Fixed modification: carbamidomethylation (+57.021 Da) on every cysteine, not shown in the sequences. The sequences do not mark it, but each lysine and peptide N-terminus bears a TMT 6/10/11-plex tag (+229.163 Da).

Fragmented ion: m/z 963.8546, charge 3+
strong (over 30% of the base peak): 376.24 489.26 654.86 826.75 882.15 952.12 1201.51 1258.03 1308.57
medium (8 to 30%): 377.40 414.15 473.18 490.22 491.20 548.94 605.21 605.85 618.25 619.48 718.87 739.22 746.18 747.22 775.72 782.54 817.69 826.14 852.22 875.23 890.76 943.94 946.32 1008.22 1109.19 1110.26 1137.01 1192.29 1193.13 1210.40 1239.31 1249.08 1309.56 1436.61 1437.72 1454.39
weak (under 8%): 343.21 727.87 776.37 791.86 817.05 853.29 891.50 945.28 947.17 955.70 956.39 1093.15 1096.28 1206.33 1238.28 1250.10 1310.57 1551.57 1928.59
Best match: LAPEVLEDLVQNTEFSEQELK
Estimated probability: 99%
Competing matches: none
Mods: only the fixed ones
Chemical formula: C123[13C]8H211N27[15N]2O43
Species: Mus musculus
Observed mass: 2888.542 Da
Order taken from the database: P3-V5, E7-D8, F15-S16
What each peak is: {"b19^2": 1201.51, "b14-18^2": 882.15, "b20^2": 1258.03, "y1": 376.24, "b10^2": 654.86, "b10": 1308.57, "b13^2": 826.75, "y2": 489.26, "b10 M+1": 1309.56, "y4": 746.18, "y3": 618.25, "y7": 1109.19, "b11": 1436.61, "b11 M+1": 1437.72, "y5": 875.23, "b9^2": 605.21, "b5": 739.22, "b14^2": 890.76, "b2": 414.15, "y14-17^2 or y14-18^2": 946.32, "y1 M+1": 377.40, "b18^2": 1137.01, "y4 M+1": 747.22, "b16^2": 1008.22, "y2 M+1": 490.22, "b12^2": 775.72, "b6": 852.22, "y6-17": 945.28, "b8": 1096.28, "y11^2": 791.86, "y10^2": 727.87, "b1": 343.21}

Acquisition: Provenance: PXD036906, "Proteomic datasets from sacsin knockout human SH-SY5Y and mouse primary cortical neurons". The origin of the sample is Mus musculus. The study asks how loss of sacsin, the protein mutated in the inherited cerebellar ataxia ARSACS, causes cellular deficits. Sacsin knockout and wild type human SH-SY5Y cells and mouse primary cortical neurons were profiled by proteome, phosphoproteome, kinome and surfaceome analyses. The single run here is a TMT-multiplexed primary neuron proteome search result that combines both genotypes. Protease: trypsin. The data were collected using CID fragmentation. Fragment tolerance: 0.5 m/z.